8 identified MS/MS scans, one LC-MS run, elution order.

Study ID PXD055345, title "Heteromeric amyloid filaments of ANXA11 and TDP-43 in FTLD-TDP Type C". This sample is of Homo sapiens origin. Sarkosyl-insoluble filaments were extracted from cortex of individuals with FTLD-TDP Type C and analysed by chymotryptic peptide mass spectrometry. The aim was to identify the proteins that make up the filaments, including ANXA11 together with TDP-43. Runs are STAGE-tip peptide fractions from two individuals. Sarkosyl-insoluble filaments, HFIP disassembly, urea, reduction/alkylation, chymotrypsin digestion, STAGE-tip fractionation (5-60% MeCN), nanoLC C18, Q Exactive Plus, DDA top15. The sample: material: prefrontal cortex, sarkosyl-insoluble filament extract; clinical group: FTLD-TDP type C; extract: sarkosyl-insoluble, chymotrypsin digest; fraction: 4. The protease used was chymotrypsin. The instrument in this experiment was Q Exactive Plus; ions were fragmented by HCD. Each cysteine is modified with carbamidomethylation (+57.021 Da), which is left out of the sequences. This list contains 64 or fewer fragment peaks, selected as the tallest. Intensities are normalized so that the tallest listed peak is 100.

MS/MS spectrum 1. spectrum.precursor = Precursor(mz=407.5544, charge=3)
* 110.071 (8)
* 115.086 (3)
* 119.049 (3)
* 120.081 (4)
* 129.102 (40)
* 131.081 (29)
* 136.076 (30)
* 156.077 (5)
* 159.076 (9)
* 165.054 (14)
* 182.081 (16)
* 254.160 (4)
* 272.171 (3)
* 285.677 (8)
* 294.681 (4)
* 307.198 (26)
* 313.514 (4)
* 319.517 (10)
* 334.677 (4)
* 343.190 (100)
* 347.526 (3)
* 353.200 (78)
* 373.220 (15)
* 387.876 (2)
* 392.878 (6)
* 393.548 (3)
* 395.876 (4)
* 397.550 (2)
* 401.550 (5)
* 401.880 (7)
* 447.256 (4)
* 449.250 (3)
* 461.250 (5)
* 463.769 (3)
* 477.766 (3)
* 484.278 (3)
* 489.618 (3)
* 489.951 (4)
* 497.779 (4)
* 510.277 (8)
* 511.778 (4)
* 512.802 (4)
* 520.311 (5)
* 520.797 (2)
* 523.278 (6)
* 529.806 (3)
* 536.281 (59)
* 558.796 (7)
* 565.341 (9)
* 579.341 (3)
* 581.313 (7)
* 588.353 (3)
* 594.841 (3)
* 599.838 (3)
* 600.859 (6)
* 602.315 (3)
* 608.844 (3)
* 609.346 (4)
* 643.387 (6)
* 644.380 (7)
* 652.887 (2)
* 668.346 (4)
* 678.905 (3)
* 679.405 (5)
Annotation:
343.190 b6 2+
536.281 y4
136.076 imm(Y)
131.081 a2
182.081 y1
159.076 b2
285.677 b5 2+
558.796 y9-NH3 2+
401.880 p-NH3 3+
523.278 y8-NH3 2+
401.550 p-H2O 3+
461.250 b8-NH3 2+
254.160 internal PR
511.778 b9-NH3 2+
668.346 b6-NH3
334.677 b6-NH3 2+
Rank 1: SARVRDPRTY, probability 90%
Modifications: none

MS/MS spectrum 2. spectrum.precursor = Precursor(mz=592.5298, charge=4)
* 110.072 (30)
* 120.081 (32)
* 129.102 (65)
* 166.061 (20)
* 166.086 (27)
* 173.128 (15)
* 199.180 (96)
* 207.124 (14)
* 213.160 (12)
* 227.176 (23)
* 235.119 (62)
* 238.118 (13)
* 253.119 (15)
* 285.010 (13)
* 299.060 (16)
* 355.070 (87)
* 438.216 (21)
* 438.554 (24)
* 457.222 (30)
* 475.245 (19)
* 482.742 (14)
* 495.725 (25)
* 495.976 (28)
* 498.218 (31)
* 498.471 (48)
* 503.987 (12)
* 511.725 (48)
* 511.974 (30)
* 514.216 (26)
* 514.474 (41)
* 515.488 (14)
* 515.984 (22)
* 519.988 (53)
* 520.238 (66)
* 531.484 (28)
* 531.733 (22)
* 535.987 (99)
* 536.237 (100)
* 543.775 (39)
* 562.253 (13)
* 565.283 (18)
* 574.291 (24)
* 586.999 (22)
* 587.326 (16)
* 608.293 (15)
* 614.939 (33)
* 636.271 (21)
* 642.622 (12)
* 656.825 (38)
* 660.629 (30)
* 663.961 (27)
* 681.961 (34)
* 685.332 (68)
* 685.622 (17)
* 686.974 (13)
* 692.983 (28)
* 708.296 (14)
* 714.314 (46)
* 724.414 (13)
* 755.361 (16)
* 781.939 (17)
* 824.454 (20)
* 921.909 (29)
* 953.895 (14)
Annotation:
536.237 y19 4+ M+1
535.987 y19 4+
199.180 a2
685.332 y12 2+
511.725 y18 4+
714.314 y19 3+
543.775 y9 2+
656.825 y11 2+
681.961 y18 3+
120.081 imm(F)
457.222 y12 3+
511.974 y18 4+ M+1
110.072 imm(H)
921.909 y17-CH4SO 2+
166.086 y1
438.554 y11 3+ M+1
227.176 b2
438.216 y11 3+
636.271 y17 3+
475.245 y8 2+
608.293 y10 2+
953.895 y17 2+
Rank 1: LLPHGM[Oxidation]EGM[Oxidation]GPEHSSARPERF, probability 90%
Modifications: oxidation on M6 and oxidation on M9

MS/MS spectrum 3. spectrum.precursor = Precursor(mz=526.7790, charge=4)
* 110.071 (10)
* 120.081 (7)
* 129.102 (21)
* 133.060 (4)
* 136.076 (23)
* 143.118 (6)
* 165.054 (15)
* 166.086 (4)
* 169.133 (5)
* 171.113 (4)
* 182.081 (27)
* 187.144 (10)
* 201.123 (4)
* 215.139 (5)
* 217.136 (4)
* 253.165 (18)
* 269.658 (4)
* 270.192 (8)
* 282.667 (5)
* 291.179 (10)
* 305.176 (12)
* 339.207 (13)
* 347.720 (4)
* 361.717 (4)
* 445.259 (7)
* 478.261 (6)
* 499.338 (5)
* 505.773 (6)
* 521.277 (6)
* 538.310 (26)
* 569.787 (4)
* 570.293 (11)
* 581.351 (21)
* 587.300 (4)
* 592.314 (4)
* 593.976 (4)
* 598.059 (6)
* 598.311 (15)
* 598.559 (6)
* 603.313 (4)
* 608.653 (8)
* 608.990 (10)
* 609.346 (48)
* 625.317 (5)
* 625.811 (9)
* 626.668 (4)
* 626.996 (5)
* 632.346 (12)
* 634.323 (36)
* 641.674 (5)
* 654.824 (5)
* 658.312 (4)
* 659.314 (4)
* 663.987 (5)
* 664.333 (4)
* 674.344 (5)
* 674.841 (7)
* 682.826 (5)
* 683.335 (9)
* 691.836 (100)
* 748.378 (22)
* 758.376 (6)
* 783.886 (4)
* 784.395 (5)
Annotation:
691.836 y12 2+
609.346 b6
634.323 y11 2+
182.081 y1
538.310 b5
136.076 imm(Y)
748.378 y13 2+
581.351 a6
253.165 b2-NH3
305.176 b6 2+
570.293 y10 2+
608.990 b17 3+ M+1
625.811 y11-NH3 2+
270.192 b2
608.653 b17 3+
521.277 b5-NH3
505.773 y9 2+
625.317 y11-H2O 2+
641.674 b18 3+
682.826 y12-H2O 2+
592.314 b6-NH3
664.333 y18 3+
201.123 internal TV
269.658 b5 2+
361.717 b7 2+
Rank 1: IRPGNALDQESARRGTTVY, probability 99%
Modifications: none

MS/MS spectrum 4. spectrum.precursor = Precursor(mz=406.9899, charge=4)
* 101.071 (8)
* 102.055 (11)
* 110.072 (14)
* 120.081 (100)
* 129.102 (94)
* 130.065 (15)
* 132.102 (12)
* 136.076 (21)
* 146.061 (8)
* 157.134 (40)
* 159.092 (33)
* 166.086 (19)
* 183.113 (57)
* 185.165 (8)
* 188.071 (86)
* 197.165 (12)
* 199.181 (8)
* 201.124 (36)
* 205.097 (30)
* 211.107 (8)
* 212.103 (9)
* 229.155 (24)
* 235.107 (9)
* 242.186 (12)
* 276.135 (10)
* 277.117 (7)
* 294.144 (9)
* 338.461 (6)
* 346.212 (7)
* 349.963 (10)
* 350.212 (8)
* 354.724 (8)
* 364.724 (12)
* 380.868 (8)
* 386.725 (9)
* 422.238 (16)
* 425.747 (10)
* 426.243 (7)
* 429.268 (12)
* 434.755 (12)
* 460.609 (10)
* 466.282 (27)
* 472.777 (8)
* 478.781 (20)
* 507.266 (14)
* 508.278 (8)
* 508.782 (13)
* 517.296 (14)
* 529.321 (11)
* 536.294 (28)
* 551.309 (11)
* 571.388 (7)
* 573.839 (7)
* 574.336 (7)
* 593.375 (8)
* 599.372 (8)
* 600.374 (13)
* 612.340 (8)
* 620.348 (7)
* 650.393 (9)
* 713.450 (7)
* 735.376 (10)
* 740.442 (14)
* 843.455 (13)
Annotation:
201.124 a2
466.282 y12 3+
132.102 y1
529.321 y9 2+
102.055 a1
349.963 y12 4+
650.393 y11 2+
472.777 y8 2+
593.375 y10 2+
211.107 b2-H2O
350.212 y6-H2O 2+
Rank 1: EVPNKIINRAKETL, probability 90%
Modifications: none

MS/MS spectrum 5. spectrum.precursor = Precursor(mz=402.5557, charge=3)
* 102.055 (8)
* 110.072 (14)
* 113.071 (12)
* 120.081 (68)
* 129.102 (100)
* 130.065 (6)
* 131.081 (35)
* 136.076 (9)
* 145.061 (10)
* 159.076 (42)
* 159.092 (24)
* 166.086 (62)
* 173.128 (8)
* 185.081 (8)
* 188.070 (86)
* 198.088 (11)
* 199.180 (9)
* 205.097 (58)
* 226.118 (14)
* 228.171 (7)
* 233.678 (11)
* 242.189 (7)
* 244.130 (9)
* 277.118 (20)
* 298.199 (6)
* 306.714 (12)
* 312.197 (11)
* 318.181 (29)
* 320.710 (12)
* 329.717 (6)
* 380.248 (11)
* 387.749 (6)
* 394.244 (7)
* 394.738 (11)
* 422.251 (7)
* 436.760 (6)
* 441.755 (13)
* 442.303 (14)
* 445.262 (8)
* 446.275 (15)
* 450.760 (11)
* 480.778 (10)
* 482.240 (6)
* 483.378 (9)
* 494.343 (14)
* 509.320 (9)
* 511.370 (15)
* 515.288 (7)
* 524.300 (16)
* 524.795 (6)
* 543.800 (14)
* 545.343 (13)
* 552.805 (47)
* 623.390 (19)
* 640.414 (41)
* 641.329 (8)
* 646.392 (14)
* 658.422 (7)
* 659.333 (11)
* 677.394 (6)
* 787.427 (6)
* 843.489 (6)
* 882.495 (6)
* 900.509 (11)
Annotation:
205.097 y1
552.805 y10 2+
159.076 b2
131.081 a2
318.181 y2
159.092 imm(W)
524.300 y9 2+
446.275 y3
543.800 y10-H2O 2+
442.303 internal TVKL
646.392 y5
545.343 y4
480.778 y8 2+
445.262 y7 2+
515.288 y9-H2O 2+
387.749 y6 2+
Rank 1: TGSADKTVKLW, probability 99%
Modifications: none

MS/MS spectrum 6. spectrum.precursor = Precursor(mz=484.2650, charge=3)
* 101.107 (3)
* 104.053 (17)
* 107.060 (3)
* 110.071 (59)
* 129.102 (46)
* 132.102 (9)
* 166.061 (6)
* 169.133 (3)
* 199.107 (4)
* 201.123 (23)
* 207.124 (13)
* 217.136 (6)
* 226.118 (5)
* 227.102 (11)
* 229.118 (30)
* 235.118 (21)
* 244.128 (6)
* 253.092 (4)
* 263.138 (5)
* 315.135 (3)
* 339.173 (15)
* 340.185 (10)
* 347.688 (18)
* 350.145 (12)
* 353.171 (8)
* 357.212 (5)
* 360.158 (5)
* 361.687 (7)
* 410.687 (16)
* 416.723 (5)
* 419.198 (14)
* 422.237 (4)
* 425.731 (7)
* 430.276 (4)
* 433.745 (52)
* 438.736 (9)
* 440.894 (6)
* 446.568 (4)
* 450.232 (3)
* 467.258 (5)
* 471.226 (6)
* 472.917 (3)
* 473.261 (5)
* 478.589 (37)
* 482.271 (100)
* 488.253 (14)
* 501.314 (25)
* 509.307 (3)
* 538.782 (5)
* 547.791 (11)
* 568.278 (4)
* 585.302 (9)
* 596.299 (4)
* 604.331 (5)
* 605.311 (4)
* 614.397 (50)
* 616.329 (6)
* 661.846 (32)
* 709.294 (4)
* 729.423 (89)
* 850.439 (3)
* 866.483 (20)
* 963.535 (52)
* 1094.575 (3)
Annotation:
482.271 y9 2+
729.423 y7
110.071 imm(H)
433.745 y8 2+
963.535 y9
614.397 y6
478.589 p-NH3 3+
661.846 y12 2+
229.118 internal DL
501.314 y5
201.123 internal DL-CO
235.118 internal PH
866.483 y8
104.053 imm(M)
410.687 b7-NH3 2+
488.253 b4
419.198 b7 2+
207.124 internal PH-CO
350.145 internal PHD
227.102 b2-NH3
547.791 y10 2+
340.185 b3-NH3
585.302 b5
132.102 y1
353.171 b6-NH3 2+
361.687 b6 2+
471.226 b4-NH3
244.128 b2
473.261 y9-H2O 2+
604.331 y11 2+
357.212 b3
226.118 b2-H2O
538.782 y10-H2O 2+
360.158 internal DLM
253.092 internal HD
568.278 b5-NH3
430.276 y4
101.107 a1
1094.575 y10
Rank 1: KDLMPHDLARAAL, probability 99%
Modifications: none

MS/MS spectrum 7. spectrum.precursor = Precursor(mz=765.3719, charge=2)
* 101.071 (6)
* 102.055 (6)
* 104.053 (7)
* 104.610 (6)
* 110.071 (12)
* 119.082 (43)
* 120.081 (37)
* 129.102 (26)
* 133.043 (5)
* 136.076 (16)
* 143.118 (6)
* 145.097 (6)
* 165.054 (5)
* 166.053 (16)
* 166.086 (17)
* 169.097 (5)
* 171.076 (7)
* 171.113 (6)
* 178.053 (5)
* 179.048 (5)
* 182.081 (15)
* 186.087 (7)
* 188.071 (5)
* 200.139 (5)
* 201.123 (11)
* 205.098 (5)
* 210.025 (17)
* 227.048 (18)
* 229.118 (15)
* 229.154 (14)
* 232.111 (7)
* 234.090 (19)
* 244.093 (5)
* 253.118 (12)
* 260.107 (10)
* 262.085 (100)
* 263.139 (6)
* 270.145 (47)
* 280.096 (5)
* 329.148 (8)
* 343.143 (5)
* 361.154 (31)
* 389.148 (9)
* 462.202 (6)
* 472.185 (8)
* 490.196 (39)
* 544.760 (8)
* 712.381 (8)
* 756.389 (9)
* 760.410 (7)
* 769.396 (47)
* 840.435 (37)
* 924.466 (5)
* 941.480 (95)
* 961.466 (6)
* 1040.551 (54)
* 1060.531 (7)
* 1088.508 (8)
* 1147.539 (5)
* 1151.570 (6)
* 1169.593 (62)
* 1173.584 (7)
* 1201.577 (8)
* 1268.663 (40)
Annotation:
262.085 b2
941.480 y8
1169.593 y10
1040.551 y9
769.396 y6
1268.663 y11
490.196 b4
120.081 imm(F)
840.435 y7
361.154 b3
234.090 a2
136.076 imm(Y)
229.118 internal VE
182.081 y1
201.123 internal VT
260.107 internal CV
389.148 internal CVE
329.148 y2
544.760 b10 2+
712.381 y5
472.185 b4-H2O
1088.508 b10
232.111 internal CV-CO
102.055 imm(E)
462.202 a4
133.043 imm(C(cam))
343.143 b3-H2O
Rank 1: TCVEVTAGNRLFY, probability 99%
Modifications: only the fixed ones

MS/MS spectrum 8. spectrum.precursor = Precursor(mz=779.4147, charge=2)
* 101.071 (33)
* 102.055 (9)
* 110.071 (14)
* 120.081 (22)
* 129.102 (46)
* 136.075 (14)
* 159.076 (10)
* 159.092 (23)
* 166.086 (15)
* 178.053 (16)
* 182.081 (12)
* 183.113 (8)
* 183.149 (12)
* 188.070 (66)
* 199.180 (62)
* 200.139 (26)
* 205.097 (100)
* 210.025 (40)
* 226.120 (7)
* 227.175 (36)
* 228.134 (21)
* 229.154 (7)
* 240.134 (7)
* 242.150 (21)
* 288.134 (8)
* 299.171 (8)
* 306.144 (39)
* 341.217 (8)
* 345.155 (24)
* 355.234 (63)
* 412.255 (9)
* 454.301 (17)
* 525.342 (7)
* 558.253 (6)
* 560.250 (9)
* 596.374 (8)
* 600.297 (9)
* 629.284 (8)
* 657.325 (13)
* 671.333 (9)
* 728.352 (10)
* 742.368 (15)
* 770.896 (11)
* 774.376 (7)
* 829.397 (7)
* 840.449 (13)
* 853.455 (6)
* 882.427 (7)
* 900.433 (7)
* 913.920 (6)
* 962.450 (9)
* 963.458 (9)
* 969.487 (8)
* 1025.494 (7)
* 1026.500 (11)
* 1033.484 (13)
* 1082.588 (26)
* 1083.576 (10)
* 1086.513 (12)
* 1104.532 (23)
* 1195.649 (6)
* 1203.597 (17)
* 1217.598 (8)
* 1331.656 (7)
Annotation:
205.097 y1
355.234 b3
199.180 a2
306.144 y2
227.175 b2
101.071 imm(Q)
200.139 internal AK
1082.588 b10
345.155 y3-H2O
159.092 imm(W)
1104.532 y10
242.150 internal IQ
228.134 internal QV
454.301 b4
1203.597 y11
1033.484 y9
657.325 y12-H2O 2+
1086.513 y10-H2O
770.896 p-NH3 2+
159.076 internal GT
962.450 y8
963.458 y8 M+1
102.055 imm(E)
412.255 internal IQVA
596.374 b6
299.171 internal QVA
341.217 internal IQV
288.134 y2-H2O
525.342 b5
1331.656 y12
Rank 1: IIQVAAKDNEIGTW, probability 99%
Modifications: none